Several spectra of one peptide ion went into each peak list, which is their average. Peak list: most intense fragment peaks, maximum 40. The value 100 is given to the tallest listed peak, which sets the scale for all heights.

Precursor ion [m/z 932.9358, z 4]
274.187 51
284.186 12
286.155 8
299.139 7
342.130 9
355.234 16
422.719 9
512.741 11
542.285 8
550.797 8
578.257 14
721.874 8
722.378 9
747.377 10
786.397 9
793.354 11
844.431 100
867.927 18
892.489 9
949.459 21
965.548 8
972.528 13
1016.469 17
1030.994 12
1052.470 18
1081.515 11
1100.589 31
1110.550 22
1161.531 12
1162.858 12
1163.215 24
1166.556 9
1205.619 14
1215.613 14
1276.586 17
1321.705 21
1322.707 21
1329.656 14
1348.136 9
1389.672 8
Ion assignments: 274.187: y2, 342.130: int PDE, 422.719: y7++, 542.285: y9-NH3++, 550.797: y9++, 578.257: int PDEVH, 721.874: y12++, 722.378: y12++ M+1, 747.377: y6, 786.397: y13++, 844.431: y7, 867.927: y14++, 949.459: y15++, 972.528: y8, 1016.469: b9-H2O, 1030.994: y16++, 1081.515: y17++, 1100.589: y9, 1161.531: y18++, 1215.613: y10, 1276.586: b11-H2O, 1329.656: y11, 1348.136: y21++, 1389.672: b12-H2O
Candidate sequences:
  EIPDEVHVDPYLC[Carbamidomethyl]TYYYEINN[Deamidated]QKPPFNDVR [95%]
Modifications: carbamidomethylation on C13 and deamidation on N21
Elemental formula: C169H242N40O54S
Calculated monoisotopic mass: 3727.7141 Da
Explained intensity: 66%
Backbone bonds with an ion: 15 of 29
Source protein: Periplasmic oligopeptide-binding protein OppA (oppA, P23843)
Protein positions: 285-314
Organism: Escherichia coli
Order not fixed by the main ion series: E1-D9, P10-L12, P25-D28, V29-R30

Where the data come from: Material from Escherichia coli was analysed. Acquired with HCD fragmentation.